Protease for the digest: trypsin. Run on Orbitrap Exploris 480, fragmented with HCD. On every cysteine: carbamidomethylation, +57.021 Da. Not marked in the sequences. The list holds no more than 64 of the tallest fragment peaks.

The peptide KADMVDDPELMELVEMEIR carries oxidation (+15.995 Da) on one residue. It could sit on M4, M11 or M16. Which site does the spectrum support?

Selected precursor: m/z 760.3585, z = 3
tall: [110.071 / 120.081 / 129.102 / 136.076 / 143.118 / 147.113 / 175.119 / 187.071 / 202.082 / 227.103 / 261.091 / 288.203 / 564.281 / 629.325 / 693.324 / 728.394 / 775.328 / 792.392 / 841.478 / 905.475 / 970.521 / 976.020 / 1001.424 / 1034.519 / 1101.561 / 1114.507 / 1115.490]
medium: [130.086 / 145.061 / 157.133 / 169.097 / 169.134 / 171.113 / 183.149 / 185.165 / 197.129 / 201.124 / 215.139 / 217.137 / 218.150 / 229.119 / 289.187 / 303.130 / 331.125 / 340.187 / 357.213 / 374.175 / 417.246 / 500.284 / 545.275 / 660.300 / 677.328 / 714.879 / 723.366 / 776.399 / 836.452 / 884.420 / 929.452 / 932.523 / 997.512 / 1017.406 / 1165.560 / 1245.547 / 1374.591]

The evidence from y5 at 693.324, y6 at 792.392 and y7 at 905.475 fits M16 and not M11. The observation of y6 at 792.392, b9 at 1001.424 and b10 at 1114.507 is consistent with M16 and inconsistent with M4. Site = M16; peptide = KADMVDDPELMELVEM(ox)EIR.

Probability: 0.99
Fragment annotation: 175.119 (y1); 288.203 (y2); 340.187 (int(PEL)); 374.175 (int(ELM)); 417.246 (y3); 500.284 (y4-CH4SO); 545.275 (b5); 564.281 (y4); 629.325 (y5-CH4SO); 660.300 (b6); 693.324 (y5); 728.394 (y6-CH4SO); 775.328 (b7); 792.392 (y6); 841.478 (y7-CH4SO); 905.475 (y7); 970.521 (y8-CH4SO); 1001.424 (b9); 1034.519 (y8); 1101.561 (y9-CH4SO); 1114.507 (b10); 1165.560 (y9); 1245.547 (b11); 1374.591 (b12)